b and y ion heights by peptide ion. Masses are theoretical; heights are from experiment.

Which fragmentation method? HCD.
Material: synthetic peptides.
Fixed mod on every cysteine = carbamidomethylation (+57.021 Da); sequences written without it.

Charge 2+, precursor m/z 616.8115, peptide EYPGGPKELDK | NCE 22
1. 147.113[3] [y1]
2. 262.140[1] [y2]
3. 293.113[8] [b2]
4. 375.224[2] [y3]
5. 470.759[100] [y9(2+)]
6. 552.290[9] [y10(2+)]
7. 843.457[2] [y8]
8. 940.510[15] [y9]
9. 1086.510[2] [b10]

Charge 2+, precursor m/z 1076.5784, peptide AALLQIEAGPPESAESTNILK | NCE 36
1. 143.081[14] [b2]
2. 147.113[7] [y1]
3. 256.166[100] [b3]
4. 260.197[13] [y2]
5. 369.250[33] [b4]
6. 373.281[5] [y3]
7. 487.324[11] [y4]
8. 497.308[25] [b5]
9. 588.372[10] [y5]
10. 594.809[2] [y11(2+)]
11. 610.392[7] [b6]
12. 643.335[6] [y12(2+)]
13. 675.404[25] [y6]
14. 804.446[11] [y7]
15. 875.483[7] [y8]
16. 962.515[19] [y9]
17. 1091.558[5] [y10]
18. 1188.611[18] [y11]
19. 1285.663[60] [y12]
20. 1342.685[35] [y13]
21. 1413.722[13] [y14]
22. 1542.765[10] [y15]
23. 1655.849[7] [y16]

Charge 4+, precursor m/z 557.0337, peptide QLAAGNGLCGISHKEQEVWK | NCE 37
1. 147.113[47] [y1]
2. 242.150[18] [b2]
3. 313.187[8] [b3]
4. 333.192[83] [y2]
5. 384.224[7] [b4]
6. 432.261[13] [y3]
7. 441.246[14] [b5]
8. 473.753[5] [y7(2+)]
9. 500.914[8] [y12(3+)]
10. 542.283[21] [y8(2+)]
11. 561.303[11] [y4]
12. 585.799[42] [y9(2+)]
13. 612.310[21] [b7]
14. 642.341[11] [y10(2+)]
15. 670.852[65] [y11(2+)]
16. 689.362[11] [y5]
17. 725.394[3] [b8]
18. 750.867[100] [y12(2+)]
19. 807.409[10] [y13(2+)]
20. 818.404[26] [y6]
21. 835.920[16] [y14(2+)]
22. 921.452[6] [y16(2+)]
23. 946.499[34] [y7]
24. 956.970[3] [y17(2+)]
25. 1083.558[10] [y8]
26. 1170.590[21] [y9]
27. 1340.696[3] [y11]

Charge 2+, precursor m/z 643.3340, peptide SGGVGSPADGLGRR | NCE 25
1. 175.119[9] [y1]
2. 202.082[3] [b3]
3. 301.151[4] [b4]
4. 421.236[9] [y8(2+)]
5. 445.204[9] [b6]
6. 464.752[3] [y9(2+)]
7. 493.262[3] [y10(2+)]
8. 558.347[100] [y5]
9. 728.321[59] [b9]
10. 841.464[4] [y8]
11. 928.496[2] [y9]
12. 985.517[2] [y10]
13. 1111.549[6] [b13]

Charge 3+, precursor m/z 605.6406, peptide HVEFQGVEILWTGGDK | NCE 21
1. 147.113[5] [y1]
2. 319.161[3] [y3]
3. 321.156[5] [b5(2+)]
4. 332.158[5] [y6(2+)]
5. 349.666[13] [b6(2+)]
6. 376.183[15] [y4]
7. 388.701[11] [y7(2+)]
8. 399.201[29] [b7(2+)]
9. 445.243[7] [y8(2+)]
10. 463.722[41] [b8(2+)]
11. 477.230[31] [y5]
12. 509.764[6] [y9(2+)]
13. 513.246[4] [b4]
14. 520.264[45] [b9(2+)]
15. 559.298[2] [y10(2+)]
16. 576.806[61] [b10(2+)]
17. 587.809[2] [y11(2+)]
18. 641.304[12] [b5]
19. 663.310[100] [y6]
20. 669.846[6] [b11(2+)]
21. 698.326[48] [b6]
22. 720.370[8] [b12(2+)]
23. 776.394[62] [y7]
24. 777.391[15] [b14(2+)]
25. 797.394[24] [b7]
26. 889.478[25] [y8]
27. 926.437[67] [b8]
28. 1018.520[38] [y9]
29. 1039.521[28] [b9]
30. 1152.605[9] [b10]
31. 1174.610[3] [y11]

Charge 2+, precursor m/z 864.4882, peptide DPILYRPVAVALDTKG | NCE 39
1. 204.134[76] [y2]
2. 213.087[43] [b2]
3. 305.182[48] [y3]
4. 326.171[60] [b3]
5. 420.209[15] [y4]
6. 439.255[28] [b4]
7. 477.774[5] [b8(2+)]
8. 513.293[13] [b9(2+)]
9. 533.293[6] [y5]
10. 562.827[5] [b10(2+)]
11. 602.318[8] [b5]
12. 604.330[5] [y6]
13. 758.420[16] [b6]
14. 954.541[5] [b8]
15. 1025.578[38] [b9]
16. 1124.646[19] [b10]
17. 1126.658[4] [y11]
18. 1195.683[35] [b11]
19. 1289.721[9] [y12]
20. 1308.767[100] [b12]
21. 1402.805[10] [y13]
22. 1423.794[57] [b13]
23. 1515.889[3] [y14]
24. 1524.842[4] [b14]

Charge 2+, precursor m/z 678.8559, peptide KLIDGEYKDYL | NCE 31
1. 242.186[53] [b2]
2. 295.165[53] [y2]
3. 355.270[50] [b3]
4. 470.297[53] [b4]
5. 531.777[87] [b9(2+)]
6. 538.287[60] [y4]
7. 613.309[73] [b10(2+)]
8. 656.361[43] [b6]
9. 701.350[43] [y5]
10. 819.425[73] [b7]
11. 887.415[57] [y7]
12. 947.520[40] [b8]
13. 1002.441[80] [y8]
14. 1062.547[57] [b9]
15. 1115.526[100] [y9]
16. 1228.610[40] [y10]